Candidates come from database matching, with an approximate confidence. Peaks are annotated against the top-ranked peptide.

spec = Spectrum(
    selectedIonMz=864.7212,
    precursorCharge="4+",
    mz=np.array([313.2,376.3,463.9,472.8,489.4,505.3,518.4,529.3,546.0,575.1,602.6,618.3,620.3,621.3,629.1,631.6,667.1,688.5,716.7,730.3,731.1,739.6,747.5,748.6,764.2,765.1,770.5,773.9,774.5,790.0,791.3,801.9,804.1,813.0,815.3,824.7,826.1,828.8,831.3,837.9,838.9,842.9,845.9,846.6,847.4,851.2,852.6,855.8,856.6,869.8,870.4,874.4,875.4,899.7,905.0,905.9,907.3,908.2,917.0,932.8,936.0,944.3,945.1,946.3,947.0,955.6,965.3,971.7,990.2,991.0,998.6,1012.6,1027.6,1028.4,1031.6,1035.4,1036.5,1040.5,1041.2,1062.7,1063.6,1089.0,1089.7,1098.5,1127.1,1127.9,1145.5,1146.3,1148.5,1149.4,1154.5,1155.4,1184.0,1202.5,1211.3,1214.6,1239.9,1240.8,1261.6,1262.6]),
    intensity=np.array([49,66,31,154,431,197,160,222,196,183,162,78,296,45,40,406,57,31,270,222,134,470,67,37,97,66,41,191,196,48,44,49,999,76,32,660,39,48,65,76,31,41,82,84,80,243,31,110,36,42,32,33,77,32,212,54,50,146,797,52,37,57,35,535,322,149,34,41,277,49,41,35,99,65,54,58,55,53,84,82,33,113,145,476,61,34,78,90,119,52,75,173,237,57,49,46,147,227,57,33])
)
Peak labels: {"y1": 376.3, "y3": 620.3, "y4^2": 489.4, "y5^2": 546.0, "y6^2": 602.6, "y8^2": 716.7, "y9^2": 773.9, "y10^2": 824.7, "y12^2": 917.0, "y13^2": 990.2, "y15^2": 1098.5, "y17^2": 1211.3, "b4": 618.3, "b5": 747.5, "b6": 875.4, "b7": 1035.4, "b8": 1148.5, "b9": 1261.6, "b9^2": 631.6, "b11^2": 739.6, "b14^2": 905.0, "b15^2": 955.6, "b17^2": 1062.7, "b19^2": 1184.0, "b12-18^2": 804.1, "a6": 847.4, "y2 or b3": 505.3, "y3 13C": 621.3, "b5 13C": 748.6, "b8 13C": 1149.4, "b9 13C": 1262.6}
Interpretation: [+229.1629]-SGMLEQC[+57.0215]LIDTFLATDVELLK[+229.1629]DEK[+229.1629] (very strong, 99%)
Molecular formula: C144[13C]12H258N31[15N]3O48S2
Intensity explained: 54%
Protein's organism: Saccharomyces cerevisiae
Order not shown by the fragments: S1-L4, D10-T11, L13-A14, D22-E23

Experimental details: organism=Saccharomyces cerevisiae. Experimental condition: run type: fraction series; method: TMT 2-plex, multinotch SPS-MS3, Orbitrap Fusion; fraction: super-fraction 10. Fragment m/z values are accurate only to about 0.5.